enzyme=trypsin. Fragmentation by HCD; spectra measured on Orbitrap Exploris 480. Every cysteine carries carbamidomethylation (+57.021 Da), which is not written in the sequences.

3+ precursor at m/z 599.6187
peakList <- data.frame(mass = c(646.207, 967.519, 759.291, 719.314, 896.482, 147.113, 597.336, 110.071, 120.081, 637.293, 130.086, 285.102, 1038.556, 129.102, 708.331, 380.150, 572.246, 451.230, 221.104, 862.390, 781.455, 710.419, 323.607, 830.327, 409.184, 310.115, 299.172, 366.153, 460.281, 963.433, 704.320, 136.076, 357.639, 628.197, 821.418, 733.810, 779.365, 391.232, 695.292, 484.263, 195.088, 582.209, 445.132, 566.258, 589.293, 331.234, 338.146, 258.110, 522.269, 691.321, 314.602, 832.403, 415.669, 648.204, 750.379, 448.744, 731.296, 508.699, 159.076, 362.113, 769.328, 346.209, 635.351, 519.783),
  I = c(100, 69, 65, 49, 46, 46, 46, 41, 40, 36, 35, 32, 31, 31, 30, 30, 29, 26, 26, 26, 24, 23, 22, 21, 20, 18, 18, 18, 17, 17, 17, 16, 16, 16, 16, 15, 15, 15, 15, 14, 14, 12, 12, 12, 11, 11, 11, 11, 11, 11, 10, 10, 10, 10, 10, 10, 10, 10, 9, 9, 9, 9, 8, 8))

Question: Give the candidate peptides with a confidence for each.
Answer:
- M(+15.99)HCSNLAADALHEAIK - 99%

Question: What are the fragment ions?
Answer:
H immonium 110.071
y1-H2O 129.102
y1-NH3 130.086
y1 147.113
b2-CH4SO 221.104
AAD internal 258.110
b2 285.102
y5 2+ 299.172
b5-H2O 2+ 314.602
b5 2+ 323.607
y3 331.234
HEA internal 338.146
CSN internal 362.113
b6 2+ 380.150
y7 2+ 391.232
b7 2+ 415.669
b3 445.132
y8 2+ 448.744
ALHE internal 451.230
y9 2+ 484.263
b9 2+ 508.699
y10 2+ 519.783
b5-CH4SO 582.209
y5 597.336
b5-H2O 628.197
b5 646.207
b6-CH4SO 695.292
y6 710.419
a6 731.296
b13 2+ 733.810
b6 759.291
b14 2+ 769.328
y7 781.455
b7 830.327
y8 896.482
y9 967.519
y10 1038.556
Probable co-eluting peptide: GHDVYFLTGTDENAQK (3+, m/z 598.95): b2 195.088, b3 310.115, y3 346.209, b4 409.184, b5 572.246, y5 589.293, y6 704.320, b6 719.314, b7 832.403, y8 862.390, y9 963.433